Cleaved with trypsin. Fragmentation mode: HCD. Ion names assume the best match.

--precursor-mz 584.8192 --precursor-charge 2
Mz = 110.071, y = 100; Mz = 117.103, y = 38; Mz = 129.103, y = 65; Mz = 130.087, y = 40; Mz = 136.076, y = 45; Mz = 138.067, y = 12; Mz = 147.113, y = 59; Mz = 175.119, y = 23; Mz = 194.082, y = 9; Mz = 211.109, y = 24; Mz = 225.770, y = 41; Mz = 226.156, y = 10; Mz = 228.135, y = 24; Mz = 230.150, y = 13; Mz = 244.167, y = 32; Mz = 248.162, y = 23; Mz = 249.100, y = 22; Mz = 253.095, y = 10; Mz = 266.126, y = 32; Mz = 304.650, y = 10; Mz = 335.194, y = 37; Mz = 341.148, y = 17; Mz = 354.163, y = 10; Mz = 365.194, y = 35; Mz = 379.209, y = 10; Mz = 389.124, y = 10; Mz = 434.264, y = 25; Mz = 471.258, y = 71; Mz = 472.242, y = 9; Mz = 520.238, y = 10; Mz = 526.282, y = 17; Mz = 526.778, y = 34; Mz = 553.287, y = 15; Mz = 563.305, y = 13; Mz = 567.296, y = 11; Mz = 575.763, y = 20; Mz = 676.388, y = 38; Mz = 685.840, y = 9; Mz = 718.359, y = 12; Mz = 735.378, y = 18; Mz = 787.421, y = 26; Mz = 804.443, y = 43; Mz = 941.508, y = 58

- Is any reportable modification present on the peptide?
  No modification to report.

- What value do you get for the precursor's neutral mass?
  1167.624 Da, which is the difference m/z − 1.00728 multiplied by 2.

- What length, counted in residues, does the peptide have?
  It contains 10 residues.

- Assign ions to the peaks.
  110.071 = imm. H | 129.103 = y1-H2O | 130.087 = y1-NH3 | 147.113 = y1 | 211.109 = b2-NH3 | 228.135 = b2 | 230.150 = y2-H2O | 248.162 = y2 | 266.126 = internal-QH | 335.194 = y3 | 365.194 = b3 | 379.209 = internal-HQL | 434.264 = y4 | 471.258 = y8^2+ | 526.282 = y9-H2O^2+ | 526.778 = y9-NH3^2+ | 563.305 = y5 | 676.388 = y6 | 718.359 = b6-NH3 | 735.378 = b6 | 787.421 = y7-NH3 | 804.443 = y7 | 941.508 = y8

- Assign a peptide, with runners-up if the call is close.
  #1 VQHQLEVSTK (confident, 99%)

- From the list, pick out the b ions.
  b2, b3 and b6.

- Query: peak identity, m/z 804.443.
  m/z 804.443: y7, the last 7 residues (QLEVSTK), charge 1+.

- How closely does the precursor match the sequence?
  Since the calculated m/z is 584.8197, the error works out to -0.8 ppm.